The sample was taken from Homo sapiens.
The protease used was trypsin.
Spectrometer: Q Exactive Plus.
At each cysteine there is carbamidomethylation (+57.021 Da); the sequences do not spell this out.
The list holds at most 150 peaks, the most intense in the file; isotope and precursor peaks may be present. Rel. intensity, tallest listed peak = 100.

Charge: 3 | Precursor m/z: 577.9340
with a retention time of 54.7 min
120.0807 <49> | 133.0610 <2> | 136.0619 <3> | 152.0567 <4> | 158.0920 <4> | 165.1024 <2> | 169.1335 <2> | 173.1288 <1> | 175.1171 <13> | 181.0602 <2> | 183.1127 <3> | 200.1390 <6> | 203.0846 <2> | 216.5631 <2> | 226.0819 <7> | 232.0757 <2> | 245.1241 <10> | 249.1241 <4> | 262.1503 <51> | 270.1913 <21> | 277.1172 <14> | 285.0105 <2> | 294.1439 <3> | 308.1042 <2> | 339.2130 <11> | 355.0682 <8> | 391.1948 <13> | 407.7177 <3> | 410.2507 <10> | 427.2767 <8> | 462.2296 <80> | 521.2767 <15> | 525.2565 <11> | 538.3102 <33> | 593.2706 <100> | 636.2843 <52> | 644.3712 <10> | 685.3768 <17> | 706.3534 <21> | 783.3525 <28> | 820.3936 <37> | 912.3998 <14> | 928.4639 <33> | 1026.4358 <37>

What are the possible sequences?
RLS(+79.97)AQFENLMAESR - firm

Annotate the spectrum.
y1 at 175.1171, y2 at 262.1503, y3 at 391.1948, y4 at 462.2296, y5 at 593.2706, y6 at 706.3534, y7 at 820.3936, b2 at 270.1913, b5 at 636.2843, b6 at 783.3525, b7 at 912.3998, b8 at 1026.4358, y1-NH3 at 158.0920, y2-NH3 at 245.1241, b3-H3PO4 at 339.2130, b4-H3PO4 at 410.2507, b5-H3PO4 at 538.3102, b6-H3PO4 at 685.3768, b8-H3PO4 at 928.4639, b9-H3PO4 2+ at 521.2767, int(MA) at 203.0846, int(FE-CO) at 249.1241, int(FE) at 277.1172, immonium F at 120.0807

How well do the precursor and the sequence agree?
That is an error of -0.5 ppm, since the calculated m/z is 577.9343.

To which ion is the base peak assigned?
m/z 593.2706 corresponds to y5, i.e. the last 5 residues (MAESR), charge 1+.

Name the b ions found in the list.
b2, b5, b6, b7 and b8.